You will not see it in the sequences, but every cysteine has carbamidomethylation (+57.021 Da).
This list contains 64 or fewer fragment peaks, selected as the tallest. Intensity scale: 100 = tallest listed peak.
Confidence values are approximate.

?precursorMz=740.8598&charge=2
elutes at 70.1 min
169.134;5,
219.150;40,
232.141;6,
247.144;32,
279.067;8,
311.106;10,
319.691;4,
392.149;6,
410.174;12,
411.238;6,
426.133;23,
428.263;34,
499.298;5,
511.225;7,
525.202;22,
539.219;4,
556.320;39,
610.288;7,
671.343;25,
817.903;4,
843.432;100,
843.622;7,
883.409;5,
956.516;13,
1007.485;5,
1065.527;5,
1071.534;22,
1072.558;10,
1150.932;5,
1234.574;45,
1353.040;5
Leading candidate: VFM[Dioxidation]DITADGAPVGR
Match probability: 90%
PTMs: dioxidation on M3; Elemental formula: C63H101N17O22S; Theoretical neutral mass: 1479.7028 Da; Mass error: +1.5 ppm; Cleavages seen: 9 of 13; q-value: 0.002; Observed mass: 1479.705 Da
Fragment annotation:
219.150: a2
232.141: y2
247.144: b2
279.067: int. M[Dioxidation]D
311.106: int. FM[Dioxidation]
392.149: int. M[Dioxidation]DI
410.174: b3
411.238: y4-NH3
426.133: int. FM[Dioxidation]D
428.263: y4
499.298: y5
525.202: b4
539.219: int. FM[Dioxidation]DI
556.320: y6
671.343: y7
843.432: y9
956.516: y10
1071.534: y11
1234.574: y12

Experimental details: The study covers Ramazzottius varieornatus and Hypsibius exemplaris. Enzyme used for proteolysis: trypsin. MS instrument: Orbitrap Exploris 480 | fragmentation: HCD.